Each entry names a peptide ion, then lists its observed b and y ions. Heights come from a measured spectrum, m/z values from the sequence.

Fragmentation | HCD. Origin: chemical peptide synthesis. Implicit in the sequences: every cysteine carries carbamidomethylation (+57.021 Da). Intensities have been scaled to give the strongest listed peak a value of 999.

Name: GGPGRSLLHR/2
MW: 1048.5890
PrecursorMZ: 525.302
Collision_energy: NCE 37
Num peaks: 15
115.050 27 b2
175.119 999 y1
212.103 26 b3
269.124 48 b4
312.178 136 y2
425.226 56 b5
425.262 49 y3
438.246 123 b9^2
468.280 65 y8^2
496.791 34 y9^2
512.258 29 b6
538.346 69 y4
625.378 402 y5
738.426 467 b8
875.485 390 b9

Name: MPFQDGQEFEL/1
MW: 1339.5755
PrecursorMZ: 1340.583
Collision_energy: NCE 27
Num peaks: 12
229.101 96 b2
376.169 150 b3
504.228 500 b4
619.254 677 b5
665.314 73 y5
676.276 308 b6
804.334 484 b7
933.377 911 b8
965.421 223 y8
1080.446 485 b9
1112.490 139 y9
1209.488 999 b10

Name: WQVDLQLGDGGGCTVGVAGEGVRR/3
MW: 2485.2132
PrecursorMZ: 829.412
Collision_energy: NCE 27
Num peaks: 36
175.119 25 y1
244.159 10 y4^2
315.145 597 b2
337.191 13 y6^2
372.709 33 y7^2
414.214 101 b3
422.243 5 y8^2
450.754 28 y9^2
487.310 28 y4
500.288 10 y10^2
529.241 62 b4
550.812 5 y11^2
630.828 7 y12^2
642.325 54 b5
659.338 28 y13^2
673.374 3 y6
687.849 25 y14^2
716.360 538 y15^2
744.411 7 y7
770.383 42 b6
773.873 94 y16^2
802.384 768 y17^2
858.926 560 y18^2
883.467 58 b7
900.501 8 y9
922.955 426 y19^2
940.489 9 b8
979.497 340 y20^2
1037.011 621 y21^2
1055.516 8 b9
1086.545 999 y22^2
1150.574 88 y23^2
1156.558 4 b23^2
1169.559 8 b11
1431.712 5 y15
1586.727 5 b15

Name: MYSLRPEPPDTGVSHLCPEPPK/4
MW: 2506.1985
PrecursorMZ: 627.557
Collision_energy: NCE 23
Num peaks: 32
147.113 19 y1
171.113 10 y3^2
244.166 13 y2
295.111 123 b2
326.168 13 b5^2
341.218 140 y3
382.143 14 b3
439.215 23 b7^2
487.742 36 b8^2
489.247 10 y8^2
532.763 13 y9^2
544.268 118 y15^3
556.600 9 b15^3
582.298 9 y10^2
593.782 10 b10^2
610.808 20 y11^2
619.633 10 y17^3
651.328 24 b5
661.332 61 y12^2
671.667 30 y18^3
709.362 68 y19^3
718.846 35 y13^2
727.344 15 y6
738.372 999 y20^3
767.372 119 y14^2
792.727 566 y21^3
815.898 63 y15^2
840.428 19 y7
877.424 54 b7
928.946 11 y17^2
1019.480 10 b18^2
1064.519 12 y9

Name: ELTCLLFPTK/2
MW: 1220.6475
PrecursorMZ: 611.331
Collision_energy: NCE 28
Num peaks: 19
147.113 88 y1
243.134 195 b2
248.160 79 y2
344.182 42 b3
345.213 999 y3
439.744 106 y7^2
490.268 279 y8^2
492.282 795 y4
504.212 27 b4
546.810 23 y9^2
605.366 429 y5
617.296 60 b5
718.450 379 y6
730.380 46 b6
877.449 21 b7
878.480 377 y7
979.528 600 y8
1075.549 4 b9
1092.612 11 y9

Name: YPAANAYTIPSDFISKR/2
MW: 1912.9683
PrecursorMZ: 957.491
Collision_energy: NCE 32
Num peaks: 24
175.119 216 y1
261.123 134 b2
303.214 32 y2
332.160 137 b3
390.246 40 y3
403.198 73 b4
475.259 16 y8^2
503.330 20 y4
517.241 85 b5
588.278 138 b6
650.398 282 y5
751.341 26 b7
791.915 34 y14^2
827.433 26 y15^2
875.960 78 y16^2
949.510 999 y8
965.473 37 b9
1062.594 201 y9
1163.642 471 y10
1326.705 411 y11
1397.742 179 y12
1511.785 179 y13
1582.822 93 y14
1653.859 101 y15

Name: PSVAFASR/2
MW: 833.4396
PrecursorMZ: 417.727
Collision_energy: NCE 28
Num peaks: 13
175.119 54 y1
185.092 477 b2
262.151 32 y2
284.160 185 b3
325.685 13 y6^2
333.188 132 y3
355.198 114 b4
480.257 429 y4
502.266 17 b5
551.294 878 y5
650.362 715 y6
660.335 6 b7
737.394 999 y7

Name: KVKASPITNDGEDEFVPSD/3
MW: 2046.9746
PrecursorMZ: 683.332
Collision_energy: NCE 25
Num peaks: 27
134.045 25 y1
221.077 62 y2
228.171 9 b2
318.130 999 y3
356.266 5 b3
362.739 5 b7^2
413.263 4 b8^2
417.198 18 y4
427.303 7 b4
470.285 3 b9^2
514.335 18 b5
527.798 8 b10^2
556.309 2 b11^2
611.388 3 b6
620.830 8 b12^2
678.344 23 b13^2
724.472 21 b7
742.865 73 b14^2
816.399 181 b15^2
825.519 9 b8
865.933 532 b16^2
914.460 6 b17^2
939.562 3 b9
957.976 10 b18^2
1054.589 7 b10
1484.723 3 b14
1631.791 2 b15

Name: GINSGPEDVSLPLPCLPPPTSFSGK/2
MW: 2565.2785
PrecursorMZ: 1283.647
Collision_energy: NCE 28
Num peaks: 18
204.134 22 y2
291.166 39 y3
438.235 25 y4
525.267 23 y5
723.367 52 y7
820.420 174 y8
869.400 63 b9
917.473 999 y9
956.432 53 b10
1030.557 55 y10
1069.516 118 b11
1098.056 29 y21^2
1166.569 20 b12
1279.653 87 b13
1287.640 452 y12
1497.777 512 y14
1610.861 58 y15
1649.820 75 b16

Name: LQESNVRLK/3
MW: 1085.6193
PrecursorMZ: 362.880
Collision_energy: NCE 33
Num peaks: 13
147.113 255 y1
242.150 91 b2
258.187 19 y4^2
260.197 135 y2
315.208 96 y5^2
358.724 247 y6^2
416.298 589 y3
423.246 72 y7^2
487.275 17 y8^2
515.366 639 y4
629.409 502 y5
716.441 999 y6
845.484 187 y7

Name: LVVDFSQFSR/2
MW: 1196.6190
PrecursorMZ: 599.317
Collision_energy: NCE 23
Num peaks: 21
175.119 16 y1
213.160 550 b2
262.151 34 y2
312.228 89 b3
386.193 27 y6^2
409.219 74 y3
427.255 74 b4
443.706 4 y7^2
493.241 257 y8^2
537.278 91 y4
542.775 37 y9^2
574.324 44 b5
624.310 191 y5
661.356 26 b6
771.378 207 y6
789.414 22 b7
886.405 434 y7
936.483 13 b8
985.474 999 y8
1023.515 8 b9
1084.542 43 y9

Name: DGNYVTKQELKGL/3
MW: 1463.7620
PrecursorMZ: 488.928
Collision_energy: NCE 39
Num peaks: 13
132.102 999 y1
173.056 477 b2
189.123 464 y2
287.099 412 b3
317.218 806 y3
408.253 319 y7^2
430.302 295 y4
458.777 414 y8^2
508.311 198 y9^2
559.345 192 y5
687.404 326 y6
815.499 153 y7
916.546 263 y8

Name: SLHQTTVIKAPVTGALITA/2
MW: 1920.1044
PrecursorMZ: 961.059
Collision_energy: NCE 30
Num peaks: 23
191.103 285 y2
304.187 72 y3
338.182 968 b3
466.241 564 b4
540.314 97 b10^2
567.289 507 b5
588.840 66 b11^2
638.375 92 b12^2
668.336 355 b6
717.409 177 b14^2
752.928 999 b15^2
767.405 679 b7
809.470 775 b16^2
842.498 131 y9
866.012 113 b17^2
880.489 972 b8
1079.621 638 b10
1275.742 151 b12
1354.830 69 y14
1376.790 186 b13
1504.848 131 b15
1583.937 71 y16
1617.932 107 b16

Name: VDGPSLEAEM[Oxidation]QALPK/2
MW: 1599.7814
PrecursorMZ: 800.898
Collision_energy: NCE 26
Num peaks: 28
147.113 38 y1
215.103 34 b2
244.166 999 y2
272.124 42 b3
357.250 203 y3
369.177 12 b4
428.287 68 y4
456.209 36 b5
556.345 44 y5
569.293 135 b6
665.340 290 y12^2
693.850 351 y13^2
698.336 78 b7
703.381 103 y6
751.364 78 y14^2
769.373 76 b8
832.423 194 y7
898.415 22 b9
903.460 498 y8
1032.503 651 y9
1045.451 8 b10
1145.587 151 y10
1173.509 19 b11
1232.619 95 y11
1244.546 78 b12
1329.672 22 y12
1357.630 120 b13
1386.693 30 y13